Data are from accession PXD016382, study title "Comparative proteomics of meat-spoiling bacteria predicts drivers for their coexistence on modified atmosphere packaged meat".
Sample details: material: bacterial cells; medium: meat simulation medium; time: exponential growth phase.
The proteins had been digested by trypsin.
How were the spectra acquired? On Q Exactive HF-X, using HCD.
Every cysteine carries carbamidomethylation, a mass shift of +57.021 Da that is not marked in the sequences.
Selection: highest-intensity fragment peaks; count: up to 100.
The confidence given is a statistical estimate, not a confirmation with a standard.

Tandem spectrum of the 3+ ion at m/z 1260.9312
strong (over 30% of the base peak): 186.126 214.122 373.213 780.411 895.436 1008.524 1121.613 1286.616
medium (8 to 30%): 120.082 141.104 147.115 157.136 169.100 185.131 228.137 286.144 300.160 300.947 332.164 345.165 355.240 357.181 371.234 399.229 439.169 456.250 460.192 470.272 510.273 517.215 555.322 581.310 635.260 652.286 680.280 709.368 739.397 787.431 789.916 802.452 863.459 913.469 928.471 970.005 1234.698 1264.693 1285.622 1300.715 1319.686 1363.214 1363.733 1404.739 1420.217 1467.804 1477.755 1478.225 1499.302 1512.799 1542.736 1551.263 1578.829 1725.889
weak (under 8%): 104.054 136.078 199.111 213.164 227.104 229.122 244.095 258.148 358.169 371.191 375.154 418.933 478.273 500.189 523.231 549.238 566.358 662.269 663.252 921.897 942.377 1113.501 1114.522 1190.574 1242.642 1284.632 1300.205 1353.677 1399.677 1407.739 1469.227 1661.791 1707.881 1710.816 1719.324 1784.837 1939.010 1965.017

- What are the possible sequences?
  NVMDGYFDNSGYH[Oxidation]LNVNVFTNELLLDAQAHPEK [0.90]

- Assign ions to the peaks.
  m/z 186.13: a2+
m/z 214.12: b2+
m/z 1008.52: y9+
m/z 373.21: y3+
m/z 895.44: y8+
m/z 1121.61: y10+
m/z 780.41: y7+
m/z 1477.76: y13+
m/z 863.46: y15++
m/z 680.28: b6+
m/z 1234.70: y11+
m/z 1725.89: y15+
m/z 300.16: int(LDA)
m/z 1363.73: y12+
m/z 510.27: y4+
m/z 345.17: b3+
m/z 1578.83: y14+
m/z 652.29: a6+
m/z 581.31: y5+
m/z 1319.69: y23++
m/z 789.92: y14++
m/z 357.18: int(NEL)
m/z 1551.26: y27++
m/z 1363.21: y24++
m/z 709.37: y6+
m/z 120.08: imm. F
m/z 460.19: b4+
m/z 517.22: b5+
m/z 1420.22: y25++
m/z 970.01: y17++
m/z 228.14: int(LN)
m/z 739.40: y13++
m/z 147.12: y1+
m/z 1542.74: y27-NH3++
m/z 663.25: b6-NH3+
m/z 229.12: int(LD)
m/z 104.05: imm. M
m/z 942.38: b8+
m/z 500.19: b5-NH3+
m/z 921.90: b16++
m/z 199.11: int(PE-CO)
m/z 244.10: int(NE)
m/z 258.15: y2-H2O+
m/z 662.27: b6-H2O+
m/z 1469.23: y26-NH3++
m/z 1707.88: y15-H2O+
m/z 1939.01: y17+
m/z 136.08: imm. Y
m/z 227.10: int(PE)

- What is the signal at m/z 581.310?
  The annotation at m/z 581.310 is y5+, which stands for the last 5 residues (AHPEK), charge 1+.